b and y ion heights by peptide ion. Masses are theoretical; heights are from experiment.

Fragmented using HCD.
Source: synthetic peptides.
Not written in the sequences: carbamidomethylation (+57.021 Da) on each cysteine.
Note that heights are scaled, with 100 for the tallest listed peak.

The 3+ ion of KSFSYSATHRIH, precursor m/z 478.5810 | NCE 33
-----
#1 156.077 84 (y(1))
#2 213.135 2 (y(3)^2)
#3 216.134 6 (b(2))
#4 269.161 11 (y(2))
#5 281.664 22 (y(4)^2)
#6 332.188 20 (y(5)^2)
#7 363.203 3 (b(3))
#8 367.706 7 (y(6)^2)
#9 411.222 21 (y(7)^2)
#10 425.262 36 (y(3))
#11 450.235 5 (b(4))
#12 492.754 22 (y(8)^2)
#13 505.241 1 (b(9)^2)
#14 536.270 51 (y(9)^2)
#15 562.321 53 (y(4))
#16 583.291 14 (b(10)^2)
#17 609.804 42 (y(10)^2)
#18 613.298 8 (b(5))
#19 639.833 5 (b(11)^2)
#20 653.320 100 (y(11)^2)
#21 663.369 44 (y(5))
#22 700.330 6 (b(6))
#23 734.406 28 (y(6))
#24 771.367 6 (b(7))
#25 821.438 41 (y(7))
#26 872.415 2 (b(8))
#27 984.501 11 (y(8))
#28 1071.533 16 (y(9))
-----

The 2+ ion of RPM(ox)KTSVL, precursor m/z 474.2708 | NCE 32
-----
#1 132.102 59 (y(1))
#2 231.170 58 (y(2))
#3 254.161 41 (b(2))
#4 315.673 32 (b(5)^2)
#5 359.189 45 (b(6)^2)
#6 396.220 5 (y(7)^2)
#7 401.197 49 (b(3))
#8 408.723 80 (b(7)^2)
#9 529.292 59 (b(4))
#10 547.345 7 (y(5))
#11 630.339 84 (b(5))
#12 717.371 100 (b(6))
#13 816.440 54 (b(7))
-----

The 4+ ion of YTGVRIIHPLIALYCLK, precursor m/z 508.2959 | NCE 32
-----
#1 147.113 18 (y(1))
#2 260.197 24 (y(2))
#3 265.118 15 (b(2))
#4 292.149 5 (y(4)^2)
#5 314.184 2 (b(8)^3)
#6 346.535 2 (b(9)^3)
#7 348.691 5 (y(5)^2)
#8 384.229 6 (b(10)^3)
#9 420.228 52 (y(3))
#10 470.772 76 (b(8)^2)
#11 519.298 25 (b(9)^2)
#12 545.820 28 (y(9)^2)
#13 575.840 58 (b(10)^2)
#14 583.291 100 (y(4))
#15 589.355 28 (y(15)^3)
#16 623.038 52 (y(16)^3)
#17 632.382 34 (b(11)^2)
#18 667.901 35 (b(12)^2)
#19 690.393 5 (b(6))
#20 696.375 54 (y(5))
#21 724.443 6 (b(13)^2)
#22 767.412 98 (y(6))
#23 803.477 31 (b(7))
#24 805.484 5 (y(13)^2)
#25 880.496 90 (y(7))
#26 940.536 40 (b(8))
#27 942.532 6 (b(16)^2)
#28 993.580 13 (y(8))
#29 1090.633 11 (y(9))
-----

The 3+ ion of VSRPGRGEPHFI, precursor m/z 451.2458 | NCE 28
-----
#1 132.102 4 (y(1))
#2 279.170 12 (y(2))
#3 343.209 1 (b(3))
#4 420.228 13 (b(8)^2)
#5 468.754 9 (b(9)^2)
#6 513.282 2 (y(4))
#7 537.284 100 (b(10)^2)
#8 610.818 6 (b(11)^2)
-----

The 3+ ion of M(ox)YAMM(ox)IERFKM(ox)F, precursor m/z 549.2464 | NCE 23
-----
#1 166.086 28 (y(1))
#2 311.106 17 (b(2))
#3 313.122 7 (y(2))
#4 382.143 7 (b(3))
#5 493.760 7 (y(7)^2)
#6 567.278 14 (y(8)^2)
#7 632.798 45 (y(9)^2)
#8 667.309 7 (b(10)^2)
#9 668.317 100 (y(10)^2)
#10 749.848 28 (y(11)^2)
-----

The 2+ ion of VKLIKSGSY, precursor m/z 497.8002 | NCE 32
-----
#1 182.081 26 (y(1))
#2 228.171 24 (b(2))
#3 269.113 7 (y(2))
#4 341.255 11 (b(3))
#5 413.167 4 (y(4))
#6 448.266 43 (y(8)^2)
#7 454.339 2 (b(4))
#8 541.262 58 (y(5))
#9 654.346 52 (y(6))
#10 767.430 100 (y(7))
#11 813.519 2 (b(8))
#12 895.525 9 (y(8))
-----

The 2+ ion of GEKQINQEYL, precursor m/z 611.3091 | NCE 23
-----
#1 132.102 22 (y(1))
#2 187.071 9 (b(2))
#3 295.165 80 (y(2))
#4 315.166 5 (b(3))
#5 399.709 6 (b(7)^2)
#6 424.208 9 (y(3))
#7 443.225 11 (b(4))
#8 464.230 38 (b(8)^2)
#9 518.277 1 (y(8)^2)
#10 545.762 35 (b(9)^2)
#11 552.266 11 (y(4))
#12 556.309 50 (b(5))
#13 666.309 22 (y(5))
#14 670.352 17 (b(6))
#15 779.393 3 (y(6))
#16 798.410 20 (b(7))
#17 907.452 5 (y(7))
#18 927.453 100 (b(8))
#19 1035.547 10 (y(8))
#20 1090.516 24 (b(9))
-----

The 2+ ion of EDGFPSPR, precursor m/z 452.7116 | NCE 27
-----
#1 175.119 2 (y(1))
#2 228.632 13 (y(4)^2)
#3 245.077 3 (b(2))
#4 272.172 4 (y(2))
#5 302.098 6 (b(3))
#6 302.166 1 (y(5)^2)
#7 359.204 6 (y(3))
#8 456.257 100 (y(4))
#9 603.325 2 (y(5))
#10 660.346 11 (y(6))
#11 775.373 2 (y(7))
-----

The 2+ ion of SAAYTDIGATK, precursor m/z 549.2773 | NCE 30
-----
#1 147.113 3 (y(1))
#2 159.076 93 (b(2))
#3 230.114 52 (b(3))
#4 248.160 11 (y(2))
#5 319.198 5 (y(3))
#6 376.219 23 (y(4))
#7 393.177 4 (b(4))
#8 434.724 7 (y(8)^2)
#9 470.243 1 (y(9)^2)
#10 489.303 27 (y(5))
#11 604.330 30 (y(6))
#12 705.378 100 (y(7))
#13 722.336 1 (b(7))
#14 868.441 82 (y(8))
#15 939.478 85 (y(9))
-----